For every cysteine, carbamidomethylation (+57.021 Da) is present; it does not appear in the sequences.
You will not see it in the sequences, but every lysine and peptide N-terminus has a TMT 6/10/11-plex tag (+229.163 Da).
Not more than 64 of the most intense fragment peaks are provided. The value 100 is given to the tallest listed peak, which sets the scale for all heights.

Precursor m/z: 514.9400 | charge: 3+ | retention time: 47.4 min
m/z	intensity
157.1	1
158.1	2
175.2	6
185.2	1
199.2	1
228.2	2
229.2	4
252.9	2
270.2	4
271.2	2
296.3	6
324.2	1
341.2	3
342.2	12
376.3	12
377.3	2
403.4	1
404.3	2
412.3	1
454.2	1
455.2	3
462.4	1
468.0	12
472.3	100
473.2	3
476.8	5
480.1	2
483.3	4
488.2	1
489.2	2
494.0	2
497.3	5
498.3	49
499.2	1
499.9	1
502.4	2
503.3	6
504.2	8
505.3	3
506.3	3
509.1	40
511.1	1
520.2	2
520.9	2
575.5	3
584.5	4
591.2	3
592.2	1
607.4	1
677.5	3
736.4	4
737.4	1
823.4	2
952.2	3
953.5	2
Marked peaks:
376.3 y(1) +K
504.2 y(2) +Q
591.2 y(3) +S
296.3 y(3)^2
736.4 b(4)
952.2 b(6) +SE
476.8 b(6)^2
509.1 precursor-H2O^3
377.3 y(1) isotope
505.3 y(2) isotope
592.2 y(3) isotope
737.4 b(4) isotope
Proposed sequence: TEFESESQK
Estimated probability: 0.99
Modifications: only the fixed ones
Elemental formula: C61[13C]8H109N13[15N]2O24
Calculated mass: 1541.7979 Da
Precursor error: +0.2 ppm
Explained intensity: 25%
Bond coverage: 4 of 8
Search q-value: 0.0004
Protein: Melanoma inhibitory activity protein 2 (Mia2, Q91ZV0)
Position in protein: 964-972
Species: Mus musculus
Residues the ladder does not order: T1-E4, S5-E6

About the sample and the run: Species: Mus musculus. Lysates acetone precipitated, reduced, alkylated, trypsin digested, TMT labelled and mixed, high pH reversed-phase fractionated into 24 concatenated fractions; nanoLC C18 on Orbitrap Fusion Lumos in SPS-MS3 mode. Proteins were digested with trypsin. Which fragmentation method? CID. MS2 resolution: low (0.5 m/z tolerance).